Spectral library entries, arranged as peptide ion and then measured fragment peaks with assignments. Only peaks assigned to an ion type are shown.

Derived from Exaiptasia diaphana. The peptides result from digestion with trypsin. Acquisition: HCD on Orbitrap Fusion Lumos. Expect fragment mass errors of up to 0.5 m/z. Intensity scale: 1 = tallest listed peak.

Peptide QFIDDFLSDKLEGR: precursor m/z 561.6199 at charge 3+
- 555.88 : 1.00 (prec-H2O 3+)
- 647.95 : 0.88 (y11 2+)
- 120.10 : 0.39 (imm(F))
- 804.29 : 0.39 (y7)
- 532.95 : 0.36 (y9 2+)
- 590.45 : 0.32 (y10 2+)
- 704.47 : 0.30 (y12 2+)
- 474.22 : 0.25 (y4)
- 602.23 : 0.22 (y5)
- 459.41 : 0.18 (y8 2+)
- 402.58 : 0.16 (y7 2+)
- 805.27 : 0.16 (y7 iso1)
- 748.22 : 0.16 (b6-H2O)
- 699.27 : 0.13 (y6-H2O)
- 917.36 : 0.13 (y8)
- 717.28 : 0.13 (y6)
- 601.17 : 0.13 (b5-H2O)
- 361.16 : 0.13 (y3)
- 344.06 : 0.11 (y3-NH3)
- 258.07 : 0.11 (b2-H2O)
Certainty: 99%